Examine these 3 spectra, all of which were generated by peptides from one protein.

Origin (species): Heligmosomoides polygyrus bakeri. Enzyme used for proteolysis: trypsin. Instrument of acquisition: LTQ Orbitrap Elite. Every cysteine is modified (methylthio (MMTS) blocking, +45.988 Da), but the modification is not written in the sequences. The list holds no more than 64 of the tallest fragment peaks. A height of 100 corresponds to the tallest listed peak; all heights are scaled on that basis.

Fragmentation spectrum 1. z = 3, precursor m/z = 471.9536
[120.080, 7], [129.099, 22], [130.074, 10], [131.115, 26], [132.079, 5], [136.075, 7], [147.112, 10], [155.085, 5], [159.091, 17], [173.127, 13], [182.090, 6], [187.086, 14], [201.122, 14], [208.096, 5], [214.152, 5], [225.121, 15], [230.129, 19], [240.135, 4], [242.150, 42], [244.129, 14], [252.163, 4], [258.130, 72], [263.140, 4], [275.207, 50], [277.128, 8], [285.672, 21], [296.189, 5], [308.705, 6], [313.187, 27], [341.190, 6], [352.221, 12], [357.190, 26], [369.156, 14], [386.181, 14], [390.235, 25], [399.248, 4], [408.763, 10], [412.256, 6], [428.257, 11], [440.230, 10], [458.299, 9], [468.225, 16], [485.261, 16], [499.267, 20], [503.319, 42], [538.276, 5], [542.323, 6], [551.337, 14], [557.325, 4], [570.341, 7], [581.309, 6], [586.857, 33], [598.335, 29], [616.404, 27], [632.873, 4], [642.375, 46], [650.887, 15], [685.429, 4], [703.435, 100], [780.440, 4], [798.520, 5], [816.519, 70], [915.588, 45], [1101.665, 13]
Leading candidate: IQAWVLSLLDKK
Reliability: almost certain
Fragment ions: {"703.435": "y6", "816.519": "y7", "275.207": "y2", "642.375": "y11-NH3^2", "915.588": "y8", "242.150": "b2", "503.319": "y4", "586.857": "y10^2", "598.335": "b5", "616.404": "y5", "313.187": "b3", "357.190": "internal AWV", "390.235": "y3", "499.267": "b4", "159.091": "imm(W)", "225.121": "b2-NH3", "650.887": "y11^2", "551.337": "y9^2", "386.181": "internal QAW", "244.129": "internal DK", "201.122": "internal LS", "173.127": "internal LS-CO", "1101.665": "y9", "352.221": "y6^2", "147.112": "y1", "408.763": "y7^2", "458.299": "y8^2", "570.341": "a5", "308.705": "y5^2", "581.309": "b5-NH3", "214.152": "a2", "685.429": "y6-H2O", "780.440": "b7-H2O", "252.163": "y4^2"}

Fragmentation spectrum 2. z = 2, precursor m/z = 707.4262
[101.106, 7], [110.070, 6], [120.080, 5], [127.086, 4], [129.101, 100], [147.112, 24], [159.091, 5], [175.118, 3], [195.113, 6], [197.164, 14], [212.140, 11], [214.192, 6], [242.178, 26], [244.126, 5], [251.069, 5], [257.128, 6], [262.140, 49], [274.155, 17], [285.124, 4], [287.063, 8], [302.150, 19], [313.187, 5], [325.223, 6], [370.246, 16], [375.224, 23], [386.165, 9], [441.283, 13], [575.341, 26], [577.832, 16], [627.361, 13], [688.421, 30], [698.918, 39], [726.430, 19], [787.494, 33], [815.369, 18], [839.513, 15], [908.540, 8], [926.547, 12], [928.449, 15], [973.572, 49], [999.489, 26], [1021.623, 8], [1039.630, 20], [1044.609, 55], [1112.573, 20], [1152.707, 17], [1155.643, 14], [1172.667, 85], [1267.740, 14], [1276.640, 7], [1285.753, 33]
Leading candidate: KIQAWVLSLLDK
Reliability: almost certain
Fragment ions: {"129.101": "y1-H2O", "1172.667": "y10", "1044.609": "y9", "262.140": "y2", "973.572": "y8", "698.918": "precursor-NH3^2", "787.494": "y7", "1285.753": "y11", "688.421": "y6", "575.341": "y5", "147.112": "y1", "375.224": "y3", "1039.630": "b9", "726.430": "b6", "1152.707": "b10", "370.246": "b3", "577.832": "y10-H2O^2", "839.513": "b7", "1267.740": "b11", "1155.643": "y10-NH3", "627.361": "b5", "441.283": "b4", "926.547": "b8", "1021.623": "b9-H2O", "908.540": "b8-H2O", "101.106": "a1", "214.192": "a2", "244.126": "y2-H2O", "313.187": "internal IQA", "159.091": "imm(W)"}

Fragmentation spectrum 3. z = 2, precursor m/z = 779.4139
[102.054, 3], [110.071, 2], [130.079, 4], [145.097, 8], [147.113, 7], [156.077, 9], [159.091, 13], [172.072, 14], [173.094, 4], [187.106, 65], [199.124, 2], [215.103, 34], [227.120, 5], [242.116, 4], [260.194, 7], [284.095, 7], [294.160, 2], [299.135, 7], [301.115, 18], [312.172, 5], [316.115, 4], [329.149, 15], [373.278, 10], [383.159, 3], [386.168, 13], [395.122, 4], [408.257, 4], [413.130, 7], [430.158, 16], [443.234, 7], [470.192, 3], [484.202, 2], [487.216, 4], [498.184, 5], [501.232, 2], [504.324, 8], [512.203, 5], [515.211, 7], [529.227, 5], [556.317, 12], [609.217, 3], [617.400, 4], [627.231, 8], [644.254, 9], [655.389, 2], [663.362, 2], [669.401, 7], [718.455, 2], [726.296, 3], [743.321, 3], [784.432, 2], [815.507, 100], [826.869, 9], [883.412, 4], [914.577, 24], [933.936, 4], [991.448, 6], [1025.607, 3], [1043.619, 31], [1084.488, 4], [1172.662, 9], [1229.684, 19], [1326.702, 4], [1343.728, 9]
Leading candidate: DVNGEEVPTLMLIK
Reliability: almost certain
Fragment ions: {"815.507": "y7", "187.106": "a2", "215.103": "b2", "1043.619": "y9", "914.577": "y8", "1229.684": "y11", "301.115": "internal NGE", "430.158": "internal NGEE", "329.149": "b3", "172.072": "internal NG", "386.168": "b4", "556.317": "internal PTLML", "373.278": "y3", "644.254": "b6", "1343.728": "y12", "1172.662": "y10", "504.324": "y4", "627.231": "b6-NH3", "147.113": "y1", "669.401": "internal PTLMLI", "515.211": "b5", "443.234": "internal PTLM", "498.184": "b5-NH3", "316.115": "internal GEE", "408.257": "y7^2", "1326.702": "y12-NH3", "487.216": "a5", "726.296": "b7-NH3", "1025.607": "y9-H2O", "743.321": "b7", "102.054": "imm(E)", "718.455": "y6", "663.362": "y12-H2O^2"}

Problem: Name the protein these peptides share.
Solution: Large ribosomal subunit protein uL10 (HPBE_LOCUS182, A0A183F257).

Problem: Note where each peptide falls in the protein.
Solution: KIQAWVLSLLDK (449-460), IQAWVLSLLDKK (450-461), DVNGEEVPTLMLIK (490-503).

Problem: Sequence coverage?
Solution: Residues covered: 27; residues in the protein: 511; coverage: 5%.